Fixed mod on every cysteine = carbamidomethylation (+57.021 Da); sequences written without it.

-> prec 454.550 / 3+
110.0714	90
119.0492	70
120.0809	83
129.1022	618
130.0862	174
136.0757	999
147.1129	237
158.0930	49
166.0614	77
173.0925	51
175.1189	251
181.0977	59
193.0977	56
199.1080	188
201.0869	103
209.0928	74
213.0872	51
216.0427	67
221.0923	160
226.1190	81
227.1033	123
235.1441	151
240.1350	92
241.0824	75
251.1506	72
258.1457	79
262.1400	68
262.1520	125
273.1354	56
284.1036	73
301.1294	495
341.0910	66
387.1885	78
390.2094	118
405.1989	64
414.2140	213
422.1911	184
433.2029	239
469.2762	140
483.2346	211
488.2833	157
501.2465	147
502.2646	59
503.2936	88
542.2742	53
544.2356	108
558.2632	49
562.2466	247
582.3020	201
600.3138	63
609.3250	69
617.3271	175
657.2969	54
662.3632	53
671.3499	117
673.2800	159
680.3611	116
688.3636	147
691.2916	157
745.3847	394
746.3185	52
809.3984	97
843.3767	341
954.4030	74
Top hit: YHISVAEEGNDK
Certainty: secure
Next best: none in contention
Modifications: none
Calculated mass: 1360.6259 Da
Matched intensity: 59%
Protein: Intermembrane lipid transfer protein VPS13A (VPS13A, Q96RL7)
Precursor neutral mass: 1360.628 Da
Order not shown by the fragments: Y1-H2, G9-N10
What each peak is:
110.0714	90 [imm. H]
119.0492	70 [n/a]
120.0809	83 [n/a]
129.1022	618 [y1-H2O]
130.0862	174 [y1-NH3]
136.0757	999 [imm. Y]
147.1129	237 [y1]
158.0930	49 [n/a]
166.0614	77 [n/a]
173.0925	51 [internal AE-CO]
175.1189	251 [n/a]
181.0977	59 [n/a]
193.0977	56 [n/a]
199.1080	188 [n/a]
201.0869	103 [internal AE]
209.0928	74 [n/a]
213.0872	51 [n/a]
216.0427	67 [n/a]
221.0923	160 [n/a]
226.1190	81 [n/a]
227.1033	123 [n/a]
235.1441	151 [n/a]
240.1350	92 [internal SVA-H2O]
241.0824	75 [n/a]
251.1506	72 [internal HI]
258.1457	79 [internal SVA]
262.1400	68 [y2]
262.1520	125 [n/a]
273.1354	56 [a2]
284.1036	73 [n/a]
301.1294	495 [b2]
341.0910	66 [n/a]
387.1885	78 [internal SVAE]
390.2094	118 [n/a]
405.1989	64 [n/a]
414.2140	213 [b3]
422.1911	184 [y8-H2O²⁺]
433.2029	239 [y4]
469.2762	140 [n/a]
483.2346	211 [b4-H2O]
488.2833	157 [n/a]
501.2465	147 [b4]
502.2646	59 [n/a]
503.2936	88 [n/a]
542.2742	53 [n/a]
544.2356	108 [y5-H2O]
558.2632	49 [n/a]
562.2466	247 [y5]
582.3020	201 [b5-H2O]
600.3138	63 [b5]
609.3250	69 [n/a]
617.3271	175 [n/a]
657.2969	54 [n/a]
662.3632	53 [n/a]
671.3499	117 [b6]
673.2800	159 [y6-H2O]
680.3611	116 [n/a]
688.3636	147 [n/a]
691.2916	157 [y6]
745.3847	394 [n/a]
746.3185	52 [n/a]
809.3984	97 [n/a]
843.3767	341 [y8-H2O]
954.4030	74 [n/a]

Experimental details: The analysed material came from Homo sapiens. Recorded for this sample: clinical group: histologically normal; time: adult; material: testis; extract: basic reversed-phase peptide fractionation; method: basic reversed-phase fractionation, LTQ Orbitrap Elite; fraction: 19. Enzyme used for proteolysis: trypsin. The fragmentation method was HCD.